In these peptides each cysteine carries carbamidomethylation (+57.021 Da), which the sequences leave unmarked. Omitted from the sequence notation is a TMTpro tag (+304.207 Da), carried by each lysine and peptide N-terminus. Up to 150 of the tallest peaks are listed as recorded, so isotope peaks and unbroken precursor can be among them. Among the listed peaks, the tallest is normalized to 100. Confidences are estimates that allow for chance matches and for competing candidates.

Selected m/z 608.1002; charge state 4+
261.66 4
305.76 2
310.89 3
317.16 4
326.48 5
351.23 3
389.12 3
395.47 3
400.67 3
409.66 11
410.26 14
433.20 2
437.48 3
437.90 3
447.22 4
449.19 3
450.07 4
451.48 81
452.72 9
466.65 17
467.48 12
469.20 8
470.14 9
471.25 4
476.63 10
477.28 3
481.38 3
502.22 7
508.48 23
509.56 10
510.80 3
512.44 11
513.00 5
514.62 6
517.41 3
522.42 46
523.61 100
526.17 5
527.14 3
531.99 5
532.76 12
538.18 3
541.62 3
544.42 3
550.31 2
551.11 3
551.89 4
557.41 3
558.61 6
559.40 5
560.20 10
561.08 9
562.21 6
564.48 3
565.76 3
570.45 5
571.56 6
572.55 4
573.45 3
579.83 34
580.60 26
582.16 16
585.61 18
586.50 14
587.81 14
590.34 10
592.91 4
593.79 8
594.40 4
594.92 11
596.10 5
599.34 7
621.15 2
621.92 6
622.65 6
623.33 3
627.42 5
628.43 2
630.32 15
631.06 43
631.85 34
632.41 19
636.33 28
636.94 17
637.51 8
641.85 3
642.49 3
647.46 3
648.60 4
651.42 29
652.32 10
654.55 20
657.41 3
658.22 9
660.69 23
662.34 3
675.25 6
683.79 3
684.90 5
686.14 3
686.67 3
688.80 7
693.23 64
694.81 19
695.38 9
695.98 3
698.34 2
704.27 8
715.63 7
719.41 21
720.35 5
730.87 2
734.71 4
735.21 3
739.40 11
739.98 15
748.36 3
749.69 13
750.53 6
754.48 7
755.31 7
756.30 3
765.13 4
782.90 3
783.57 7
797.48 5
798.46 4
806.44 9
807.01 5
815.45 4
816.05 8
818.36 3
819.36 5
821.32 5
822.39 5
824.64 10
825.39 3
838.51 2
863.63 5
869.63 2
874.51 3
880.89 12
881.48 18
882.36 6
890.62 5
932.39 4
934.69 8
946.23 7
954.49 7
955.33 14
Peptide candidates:
1. SPTEVNLLTFASTLEAK (99%)
Molecular formula: C97[13C]14H183N21[15N]4O34
Error: +0.3 ppm
Share of listed intensity explained: 35%
Cleavages seen: 12 of 16
Protein match: Prominin-1 (Prom1, O54990)
Position in protein: 643-659
Organism: Mus musculus
Precursor neutral mass: 2428.372 Da
Marked peaks:
m/z 523.61: b7++
m/z 451.48: y1
m/z 693.23: y10++
m/z 522.42: y2
m/z 579.83: b8++
m/z 651.42: y3
m/z 636.33: y9++
m/z 719.41: b4
m/z 630.32: b9++
m/z 749.69: y11++
m/z 739.40: b11++
m/z 512.44: y7++
m/z 652.32: y3 iso1
m/z 590.34: b3
m/z 824.64: b13-H2O++
m/z 806.44: y12++
m/z 720.35: b4 iso1

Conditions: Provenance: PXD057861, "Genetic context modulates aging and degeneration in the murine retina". Taxon: Mus musculus. Experimental condition: material: retina; mixed conditions: nine mouse strains at 4, 12 and 18 months, both sexes, plus pooled carrier channel. Proteins were proteolysed with trypsin. Fragment spectra were generated by CID and measured on Orbitrap Eclipse. The fragment scans are low resolution (about ±0.5 m/z).